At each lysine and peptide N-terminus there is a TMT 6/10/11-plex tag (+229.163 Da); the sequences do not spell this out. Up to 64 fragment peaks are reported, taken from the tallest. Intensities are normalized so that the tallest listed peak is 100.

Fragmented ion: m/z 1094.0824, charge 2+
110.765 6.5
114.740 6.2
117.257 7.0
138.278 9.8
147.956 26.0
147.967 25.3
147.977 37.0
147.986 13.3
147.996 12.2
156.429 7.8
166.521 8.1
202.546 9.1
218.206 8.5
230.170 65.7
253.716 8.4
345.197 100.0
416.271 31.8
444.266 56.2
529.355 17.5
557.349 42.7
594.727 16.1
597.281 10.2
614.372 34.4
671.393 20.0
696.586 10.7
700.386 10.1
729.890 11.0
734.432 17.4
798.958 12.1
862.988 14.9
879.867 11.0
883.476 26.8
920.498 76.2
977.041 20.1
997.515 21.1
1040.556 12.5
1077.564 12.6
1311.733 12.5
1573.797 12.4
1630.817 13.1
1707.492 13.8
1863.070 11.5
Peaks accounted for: {"230.170": "whole tag", "345.197": "b(1)", "416.271": "a(2)", "444.266": "b(2)", "529.355": "a(3)", "557.349": "b(3)", "614.372": "b(4)", "671.393": "b(5)", "734.432": "b(10)++", "798.958": "b(11)++", "862.988": "b(12)++", "883.476": "b(7)", "920.498": "b(13)++", "977.041": "b(14)++", "997.515": "b(8)", "1077.564": "y(7)", "1573.797": "y(12)", "1630.817": "y(13)"}
Top hit: DVLGGPDNLKEQDLTD (confident, 99%)
Mods: only the fixed ones | Elemental formula: C88[13C]8H157N21[15N]2O34 | Precursor mass error: +1.4 ppm | Intensity explained: 66% | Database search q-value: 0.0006 | From protein: Vacuolar protein sorting 13 homolog C (VPS13C, A0A8C0MZ44) | Residues: 1909-1924 | Organism: Canis lupus | Neutral mass: 2186.150 Da | Stretches of unproven order: P6-D7, T15-D16

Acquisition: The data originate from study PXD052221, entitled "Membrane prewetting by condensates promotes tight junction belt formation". The sample comes from Canis lupus familiaris. Conditions of this sample: strain: MDCK-II. The digesting enzyme was trypsin. Measured on Orbitrap Fusion Lumos.